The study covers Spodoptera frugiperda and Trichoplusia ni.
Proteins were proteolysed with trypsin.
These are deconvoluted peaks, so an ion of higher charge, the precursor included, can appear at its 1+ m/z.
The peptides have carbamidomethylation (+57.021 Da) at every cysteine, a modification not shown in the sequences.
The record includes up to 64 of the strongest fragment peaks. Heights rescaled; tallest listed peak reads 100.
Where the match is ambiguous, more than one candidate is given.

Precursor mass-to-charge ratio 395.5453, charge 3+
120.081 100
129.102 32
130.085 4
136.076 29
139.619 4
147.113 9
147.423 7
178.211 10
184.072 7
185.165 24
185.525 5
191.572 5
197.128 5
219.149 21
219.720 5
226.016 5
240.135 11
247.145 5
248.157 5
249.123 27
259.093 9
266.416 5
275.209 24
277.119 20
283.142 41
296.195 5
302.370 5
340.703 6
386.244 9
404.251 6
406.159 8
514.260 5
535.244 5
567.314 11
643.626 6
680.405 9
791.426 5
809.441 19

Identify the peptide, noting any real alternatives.
VFEELYEKK 99%

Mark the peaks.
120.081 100 F immonium
129.102 32 y1-18
130.085 4 y1-17
136.076 29 Y immonium
139.619 4 none
147.113 9 y1
147.423 7 none
178.211 10 none
184.072 7 none
185.165 24 none
185.525 5 none
191.572 5 none
197.128 5 none
219.149 21 a2
219.720 5 none
226.016 5 none
240.135 11 none
247.145 5 b2
248.157 5 none
249.123 27 internal FE-28
259.093 9 internal EE
266.416 5 none
275.209 24 y2
277.119 20 internal FE
283.142 41 none
296.195 5 none
302.370 5 none
340.703 6 y5^2
386.244 9 y3-18
404.251 6 y3
406.159 8 internal FEE
514.260 5 none
535.244 5 internal EELY
567.314 11 y4
643.626 6 none
680.405 9 y5
791.426 5 y6-18
809.441 19 y6

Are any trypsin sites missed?
missed=1; after K8.

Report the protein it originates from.
Carboxylic ester hydrolase (LOC113497045, A0A7E5VVH3, Trichoplusia ni), residues 519 to 527.

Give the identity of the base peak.
The identity of the m/z 120.081 peak is F immonium: the immonium ion of phenylalanine.

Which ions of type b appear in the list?
b2.